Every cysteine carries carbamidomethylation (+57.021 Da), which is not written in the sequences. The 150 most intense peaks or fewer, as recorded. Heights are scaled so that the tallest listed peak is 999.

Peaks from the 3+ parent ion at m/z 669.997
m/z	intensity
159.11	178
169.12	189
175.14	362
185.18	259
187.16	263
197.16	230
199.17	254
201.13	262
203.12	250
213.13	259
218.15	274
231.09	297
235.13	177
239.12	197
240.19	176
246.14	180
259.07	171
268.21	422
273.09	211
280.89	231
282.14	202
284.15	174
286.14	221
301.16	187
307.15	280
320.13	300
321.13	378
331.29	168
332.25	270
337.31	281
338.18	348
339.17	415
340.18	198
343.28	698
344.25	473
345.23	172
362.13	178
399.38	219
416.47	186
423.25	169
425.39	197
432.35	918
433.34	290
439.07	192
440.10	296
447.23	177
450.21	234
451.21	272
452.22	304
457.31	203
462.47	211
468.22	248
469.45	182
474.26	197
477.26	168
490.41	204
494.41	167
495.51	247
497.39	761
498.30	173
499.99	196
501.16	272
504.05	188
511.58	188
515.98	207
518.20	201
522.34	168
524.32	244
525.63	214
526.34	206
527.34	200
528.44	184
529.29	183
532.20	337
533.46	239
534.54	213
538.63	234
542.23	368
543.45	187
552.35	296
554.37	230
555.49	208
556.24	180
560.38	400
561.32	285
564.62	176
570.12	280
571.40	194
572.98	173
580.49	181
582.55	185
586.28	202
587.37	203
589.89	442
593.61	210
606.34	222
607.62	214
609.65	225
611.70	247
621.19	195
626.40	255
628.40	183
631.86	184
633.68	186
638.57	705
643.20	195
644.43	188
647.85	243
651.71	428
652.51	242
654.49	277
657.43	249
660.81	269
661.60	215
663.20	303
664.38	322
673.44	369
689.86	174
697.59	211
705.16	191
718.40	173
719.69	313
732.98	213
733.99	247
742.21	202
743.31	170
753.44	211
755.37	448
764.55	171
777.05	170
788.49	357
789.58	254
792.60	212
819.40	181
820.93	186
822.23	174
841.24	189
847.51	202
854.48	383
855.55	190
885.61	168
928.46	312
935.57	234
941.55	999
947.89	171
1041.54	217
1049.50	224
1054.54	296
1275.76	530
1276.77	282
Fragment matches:
- y1, 175.14
- a2, 203.12
- b2-H2O, 213.13
- b2, 231.09
- b3, 332.25
- y4, 432.35
- y4 13C, 433.34
- y5, 560.38
- y10++, 589.89
- y11++, 638.57
- parent-H2O+++, 664.38
- y6, 673.44
- y12++, 719.69
- y7, 788.49
- y8, 935.57
- y9, 1049.50
- y11, 1275.76
- y11 13C, 1276.77
Possible sequences:
#1 TETTHYPENFDLKGSLR (0.99)
Modifications: none
Monoisotopic mass: 2006.9698 Da
Intensity explained: 18%
Protein match: DNA topoisomerase 3-beta-1 (Top3b, Q9Z321)

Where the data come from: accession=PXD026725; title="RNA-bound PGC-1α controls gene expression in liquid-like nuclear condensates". Sample: Mus musculus. Proteins were subjected to digestion with trypsin. The fragment scans are low resolution (about ±0.5 m/z).